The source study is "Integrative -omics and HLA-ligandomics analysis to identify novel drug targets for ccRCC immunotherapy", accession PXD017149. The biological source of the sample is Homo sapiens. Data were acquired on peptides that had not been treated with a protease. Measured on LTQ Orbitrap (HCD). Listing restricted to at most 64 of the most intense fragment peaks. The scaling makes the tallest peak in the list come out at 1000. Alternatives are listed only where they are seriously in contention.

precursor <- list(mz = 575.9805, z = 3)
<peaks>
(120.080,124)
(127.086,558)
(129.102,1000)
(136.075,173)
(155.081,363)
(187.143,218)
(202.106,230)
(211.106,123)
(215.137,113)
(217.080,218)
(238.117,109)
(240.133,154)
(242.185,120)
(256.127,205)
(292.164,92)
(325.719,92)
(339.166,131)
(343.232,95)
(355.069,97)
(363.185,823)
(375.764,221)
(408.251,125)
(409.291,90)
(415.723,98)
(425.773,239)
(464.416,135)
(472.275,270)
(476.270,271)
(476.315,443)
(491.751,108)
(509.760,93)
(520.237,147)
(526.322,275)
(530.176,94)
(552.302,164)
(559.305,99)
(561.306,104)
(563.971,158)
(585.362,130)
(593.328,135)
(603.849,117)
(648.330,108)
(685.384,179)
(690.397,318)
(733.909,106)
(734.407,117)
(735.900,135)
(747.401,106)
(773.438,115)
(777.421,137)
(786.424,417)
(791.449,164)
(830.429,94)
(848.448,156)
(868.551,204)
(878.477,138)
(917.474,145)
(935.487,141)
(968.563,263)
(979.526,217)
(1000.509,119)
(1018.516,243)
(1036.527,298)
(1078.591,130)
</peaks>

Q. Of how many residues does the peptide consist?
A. A total of 16 residues.

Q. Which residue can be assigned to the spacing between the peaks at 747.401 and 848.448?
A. A gap of 101.047 fits threonine (T), residue mass 101.048.

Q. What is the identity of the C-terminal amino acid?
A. It is serine (S).

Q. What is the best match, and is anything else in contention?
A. {"GPTTYKVTSTLTIKES": "99%"}

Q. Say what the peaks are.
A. 363.185: y(3), 127.086: a(2), 786.424: y(14)(2+), 155.081: b(2), 690.397: y(6), 1036.527: b(10), 476.270: y(4), 472.275: internal-TIKE, 1018.516: b(10)-H2O, 217.080: y(2)-H2O, 187.143: internal-TL-CO, 979.526: y(9), 256.127: b(3), 685.384: y(12)(2+), 136.075: imm Y, 791.449: y(7), 848.448: b(8), 520.237: b(5), 917.474: b(9)-H2O, 935.487: b(9), 878.477: y(8), 777.421: y(14)-H2O(2+), 735.900: y(13)(2+), 339.166: b(4)-H2O, 1078.591: y(10), 242.185: internal-IK, 603.849: y(11)(2+), 773.438: y(7)-H2O, 215.137: internal-TL, 238.117: b(3)-H2O, 648.330: b(6), 747.401: b(7), 559.305: y(5)-H2O, 415.723: b(8)-H2O(2+), 343.232: internal-TIK, 830.429: b(8)-H2O, 509.760: b(10)-H2O(2+), 292.164: internal-YK